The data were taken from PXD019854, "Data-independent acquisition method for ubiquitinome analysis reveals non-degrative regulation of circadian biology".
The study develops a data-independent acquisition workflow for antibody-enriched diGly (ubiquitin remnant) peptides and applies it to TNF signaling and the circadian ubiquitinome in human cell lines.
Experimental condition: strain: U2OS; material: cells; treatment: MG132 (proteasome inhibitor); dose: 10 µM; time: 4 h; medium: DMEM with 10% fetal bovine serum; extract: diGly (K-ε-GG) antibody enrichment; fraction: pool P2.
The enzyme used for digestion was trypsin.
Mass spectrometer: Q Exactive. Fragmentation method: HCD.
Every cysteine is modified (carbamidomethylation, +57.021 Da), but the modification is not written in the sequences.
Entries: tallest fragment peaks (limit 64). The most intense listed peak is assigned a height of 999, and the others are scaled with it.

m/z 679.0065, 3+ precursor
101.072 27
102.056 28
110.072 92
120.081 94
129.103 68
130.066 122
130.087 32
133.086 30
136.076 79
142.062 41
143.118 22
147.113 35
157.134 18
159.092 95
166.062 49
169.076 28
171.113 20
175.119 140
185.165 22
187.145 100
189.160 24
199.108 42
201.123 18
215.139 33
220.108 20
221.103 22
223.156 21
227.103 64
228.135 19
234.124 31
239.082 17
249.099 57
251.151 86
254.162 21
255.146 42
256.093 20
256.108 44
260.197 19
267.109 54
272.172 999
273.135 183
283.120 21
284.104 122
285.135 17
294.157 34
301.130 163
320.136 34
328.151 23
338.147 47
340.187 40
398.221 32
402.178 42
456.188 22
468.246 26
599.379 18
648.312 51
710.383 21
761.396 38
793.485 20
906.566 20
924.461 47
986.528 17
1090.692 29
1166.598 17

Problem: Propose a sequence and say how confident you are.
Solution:
1) NWTPELQK(+114.04)YLNFDPR (prob. 99%)

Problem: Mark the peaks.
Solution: 272.17 [y2+], 273.14 [a2+], 301.13 [b2+], 175.12 [y1+], 284.10 [b2-NH3+], 159.09 [immonium W], 120.08 [immonium F], 136.08 [immonium Y], 227.10 [internal PE], 648.31 [y5+], 924.46 [y7+], 255.15 [y2-NH3+], 199.11 [internal TP], 402.18 [b3+], 340.19 [internal PEL], 761.40 [y6+], 102.06 [immonium E], 101.07 [immonium Q], 468.25 [internal PELQ], 328.15 [internal TPE], 254.16 [y2-H2O+], 283.12 [b2-H2O+], 710.38 [internal PELQK(+114.04)], 171.11 [internal TP-CO], 228.14 [internal LN], 1166.60 [y8+]

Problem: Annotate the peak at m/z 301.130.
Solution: m/z 301.130: b2+, the first 2 residues (NW), charge 1+.

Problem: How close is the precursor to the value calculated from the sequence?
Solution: The m/z should be 679.0059 in theory, so the error is +0.9 ppm.

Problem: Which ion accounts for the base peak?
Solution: The peak at m/z 272.172 comes from y2+, that is, the last 2 residues (PR), charge 1+.